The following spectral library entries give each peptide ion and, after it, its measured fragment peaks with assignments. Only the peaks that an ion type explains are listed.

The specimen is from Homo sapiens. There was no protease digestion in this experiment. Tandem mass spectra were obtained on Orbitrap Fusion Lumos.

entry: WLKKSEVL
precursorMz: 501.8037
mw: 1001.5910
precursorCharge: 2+
ProductMz | I(rel) [%] | Ion
132.102 | 5 | y1
159.091 | 8 | imm W
231.170 | 3 | y2
272.175 | 12 | a2
300.170 | 3 | b2
378.205 | 1 | b6-NH3^2
492.797 | 2 | precursor-H2O^2
575.339 | 3 | y5
685.424 | 7 | y6-H2O
703.433 | 20 | y6
755.409 | 1 | b6-NH3
772.441 | 4 | b6
798.502 | 2 | y7-H2O
816.517 | 10 | y7
843.505 | 16 | a7
871.505 | 16 | b7
1002.594 | 100 | precursor
$$$$
Conf.: very high, 99%

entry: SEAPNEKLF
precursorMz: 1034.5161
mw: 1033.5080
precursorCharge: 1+
ProductMz | I(rel) [%] | Ion
217.081 | 24 | b2
283.141 | 6 | internal-APN
288.118 | 17 | b3
341.144 | 100 | internal-PNE
371.227 | 10 | internal-EKL
372.187 | 9 | internal-NEK
385.172 | 6 | b4
407.264 | 18 | y3
412.181 | 25 | internal-EAPN
469.239 | 92 | internal-PNEK
482.186 | 7 | b5-NH3
536.308 | 8 | y4
582.322 | 38 | internal-PNEKL
610.246 | 8 | b6-H2O
611.229 | 10 | b6-NH3
628.257 | 18 | b6
729.393 | 9 | y6-H2O
747.401 | 34 | y6
756.351 | 7 | b7
818.440 | 8 | y7
841.442 | 7 | a8
851.423 | 26 | b8-H2O
852.408 | 8 | b8-NH3
869.434 | 34 | b8
$$$$
Conf.: very high, 99%

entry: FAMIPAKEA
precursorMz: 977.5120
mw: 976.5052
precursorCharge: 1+
ProductMz | I(rel) [%] | Ion
104.053 | 19 | imm M
120.080 | 6 | imm F
141.102 | 5 | internal-PA-CO
169.097 | 14 | internal-PA
191.117 | 14 | a2
200.139 | 17 | internal-AK
201.087 | 3 | y2-H2O
219.112 | 81 | b2
297.191 | 68 | internal-PAK
347.192 | 41 | y3
350.154 | 53 | b3
418.229 | 8 | y4
426.233 | 48 | internal-PAKE
515.282 | 100 | y5
$$$$
Conf.: very high, 99%

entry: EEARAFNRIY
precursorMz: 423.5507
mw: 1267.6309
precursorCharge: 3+
ProductMz | I(rel) [%] | Ion
120.081 | 32 | imm F
136.076 | 7 | imm Y
182.081 | 8 | y1
228.145 | 2 | internal-AR
231.097 | 3 | a2
241.081 | 7 | b2-H2O
271.151 | 4 | internal-NR
312.118 | 3 | b3-H2O
384.235 | 2 | internal-NRI
418.219 | 2 | internal-FNR
451.265 | 9 | y3
468.219 | 64 | b4-H2O
489.256 | 2 | internal-RAFN
539.256 | 43 | b5-H2O
548.281 | 5 | y4-NH3
565.308 | 66 | y4
686.325 | 5 | b6-H2O
712.377 | 16 | y5
783.414 | 14 | y6
922.489 | 8 | y7-NH3
939.513 | 33 | y7
956.467 | 49 | b8-H2O
993.533 | 6 | y8-NH3
1010.550 | 100 | y8
1069.552 | 4 | b9-H2O
1121.582 | 13 | y9-H2O
1139.593 | 30 | y9
$$$$
Conf.: very high, 99%

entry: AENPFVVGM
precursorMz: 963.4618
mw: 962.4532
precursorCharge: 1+
ProductMz | I(rel) [%] | Ion
120.081 | 25 | imm F
201.086 | 41 | b2
315.128 | 100 | b3
395.156 | 28 | b4-NH3
412.181 | 61 | b4
531.253 | 59 | a5
542.217 | 59 | b5-NH3
559.251 | 48 | b5
630.322 | 32 | a6
641.290 | 72 | b6-NH3
649.336 | 20 | y6
658.319 | 46 | b6
$$$$
Conf.: very high, 99%

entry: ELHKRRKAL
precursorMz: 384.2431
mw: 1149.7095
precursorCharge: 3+
ProductMz | I(rel) [%] | Ion
110.071 | 19 | imm H
132.102 | 5 | y1
215.139 | 9 | a2
377.755 | 6 | y6-NH3^2
643.433 | 4 | y5
771.529 | 39 | y6
891.570 | 13 | y7-NH3
908.587 | 82 | y7
931.561 | 11 | b7-NH3
948.581 | 32 | b7
1002.598 | 30 | b8-NH3
1019.620 | 100 | b8
$$$$
Conf.: very high, 99%